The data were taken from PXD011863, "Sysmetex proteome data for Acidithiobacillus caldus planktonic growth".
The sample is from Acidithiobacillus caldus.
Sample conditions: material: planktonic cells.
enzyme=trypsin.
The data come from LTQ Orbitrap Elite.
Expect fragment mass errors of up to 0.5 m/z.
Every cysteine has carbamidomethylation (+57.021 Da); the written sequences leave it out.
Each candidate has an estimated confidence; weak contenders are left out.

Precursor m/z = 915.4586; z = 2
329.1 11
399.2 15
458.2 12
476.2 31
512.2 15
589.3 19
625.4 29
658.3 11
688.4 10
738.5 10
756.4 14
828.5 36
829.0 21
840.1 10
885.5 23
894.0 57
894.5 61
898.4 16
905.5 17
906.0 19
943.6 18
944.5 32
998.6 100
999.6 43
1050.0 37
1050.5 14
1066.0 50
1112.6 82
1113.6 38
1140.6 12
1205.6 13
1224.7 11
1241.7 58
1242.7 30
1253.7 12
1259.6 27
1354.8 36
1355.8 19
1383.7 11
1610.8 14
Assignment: [Carbamyl]-MTAELENPYILLHDK
Probability: 0.65
Neutral mass: 1828.903 Da
What each peak is: 329.1 b3-H2O, 399.2 y3, 458.2 b4-H2O, 476.2 b4, 512.2 y4, 589.3 b5, 625.4 y5, 738.5 y6, 828.5 y14^2, 998.6 y8, 999.6 y8 M+1, 1112.6 y9, 1113.6 y9 M+1, 1205.6 b10, 1224.7 y10-NH3, 1241.7 y10, 1242.7 y10 M+1, 1354.8 y11, 1355.8 y11 M+1